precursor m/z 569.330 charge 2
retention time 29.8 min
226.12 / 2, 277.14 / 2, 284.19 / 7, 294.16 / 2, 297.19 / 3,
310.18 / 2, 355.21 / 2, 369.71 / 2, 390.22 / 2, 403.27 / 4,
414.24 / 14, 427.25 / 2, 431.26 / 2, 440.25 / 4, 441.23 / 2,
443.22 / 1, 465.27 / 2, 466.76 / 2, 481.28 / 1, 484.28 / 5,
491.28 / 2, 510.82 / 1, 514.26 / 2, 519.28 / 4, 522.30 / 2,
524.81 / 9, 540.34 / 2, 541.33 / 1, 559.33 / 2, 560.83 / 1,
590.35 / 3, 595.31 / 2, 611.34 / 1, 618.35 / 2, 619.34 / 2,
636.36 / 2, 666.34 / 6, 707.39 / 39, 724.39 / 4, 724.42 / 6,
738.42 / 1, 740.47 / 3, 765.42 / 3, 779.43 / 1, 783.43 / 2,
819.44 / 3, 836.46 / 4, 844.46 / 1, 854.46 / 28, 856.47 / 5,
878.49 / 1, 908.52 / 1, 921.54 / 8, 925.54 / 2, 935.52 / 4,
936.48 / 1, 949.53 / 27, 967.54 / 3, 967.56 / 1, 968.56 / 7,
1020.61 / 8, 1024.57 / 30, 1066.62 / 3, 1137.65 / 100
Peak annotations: 414.24: y5+ | 707.39: y7+ | 854.46: y8+ | 967.54: y9+ | 484.28: y9++ | 1024.57: y10+ | 284.19: b3+ | 431.26: b4+ | 724.42: b6+ | 878.49: b8+ | 949.53: b9+ | 524.81: b10++ | 466.76: b9-NH3++ | 403.27: a4+ | 921.54: a9+ | 1137.65: precursor+ | 226.12: internal-PGA | 441.23: internal-FHR
Plausible peptides:
1) LGLFHRPGAVA: confident, 99%
Chemical formula: C53H84N16O12
Protein match: Truncated hemoglobin (CCNA_03152, A0A0H3CE28)
Measured neutral mass: 1136.645 Da
Stretches of unproven order: H5-R6, P7-G8

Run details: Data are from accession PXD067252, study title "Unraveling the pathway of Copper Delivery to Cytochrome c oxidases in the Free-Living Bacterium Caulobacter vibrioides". The sample analysed here came from Caulobacter vibrioides NA1000. Sample conditions: strain: NA1000; material: whole cells. The digestion used trypsin. The measurements were made on timsTOF Pro.